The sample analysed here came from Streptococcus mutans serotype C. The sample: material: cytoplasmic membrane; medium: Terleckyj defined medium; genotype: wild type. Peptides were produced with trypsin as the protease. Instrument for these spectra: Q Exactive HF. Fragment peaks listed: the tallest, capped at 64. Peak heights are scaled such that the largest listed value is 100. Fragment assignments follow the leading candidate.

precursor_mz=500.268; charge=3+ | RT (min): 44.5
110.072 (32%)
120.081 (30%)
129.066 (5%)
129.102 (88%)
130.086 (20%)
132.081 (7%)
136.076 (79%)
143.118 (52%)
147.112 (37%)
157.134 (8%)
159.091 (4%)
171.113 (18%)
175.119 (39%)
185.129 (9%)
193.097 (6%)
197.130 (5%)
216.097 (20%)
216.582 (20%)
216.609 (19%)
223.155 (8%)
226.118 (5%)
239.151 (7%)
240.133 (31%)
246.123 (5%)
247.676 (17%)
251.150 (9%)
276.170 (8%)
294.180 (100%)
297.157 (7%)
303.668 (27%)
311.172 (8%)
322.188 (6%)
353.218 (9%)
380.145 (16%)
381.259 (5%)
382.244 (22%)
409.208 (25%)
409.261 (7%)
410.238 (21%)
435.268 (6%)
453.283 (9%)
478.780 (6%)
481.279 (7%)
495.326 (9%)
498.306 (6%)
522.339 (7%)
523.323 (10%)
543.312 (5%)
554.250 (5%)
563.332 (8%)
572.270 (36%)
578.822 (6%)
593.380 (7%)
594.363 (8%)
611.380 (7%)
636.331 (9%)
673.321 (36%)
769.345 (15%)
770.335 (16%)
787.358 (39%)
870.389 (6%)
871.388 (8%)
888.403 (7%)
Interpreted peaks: 147.112 = y1, 294.180 = y2, 409.208 = y3, 572.270 = y4, 673.321 = y5, 787.358 = y6, 888.403 = y7, 611.380 = b6, 129.102 = y1-H2O, 130.086 = y1-NH3, 276.170 = y2-H2O, 769.345 = y6-H2O, 770.335 = y6-NH3, 870.389 = y7-H2O, 871.388 = y7-NH3, 239.151 = b2-H2O, 240.133 = b2-NH3, 120.081 = b2-H2O^2, 297.157 = b3-NH3, 410.238 = b4-NH3, 522.339 = b5-H2O, 523.323 = b5-NH3, 593.380 = b6-H2O, 594.363 = b6-NH3, 143.118 = int(GI-CO), 157.134 = int(LA-CO), 171.113 = int(GI), 185.129 = int(LA), 216.097 = int(TN), 380.145 = int(TYD), 136.076 = Imm-Y
Peptide call: QKGILATNTYDFK (confident, 99%)
Mods: none
Formula: C68H107N17O21
Monoisotopic mass: 1497.7827 Da
Share of listed intensity explained: 69%
Bonds covered: 7 of 12
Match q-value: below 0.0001
Taxon: Streptococcus mutans
Precursor neutral mass: 1497.782 Da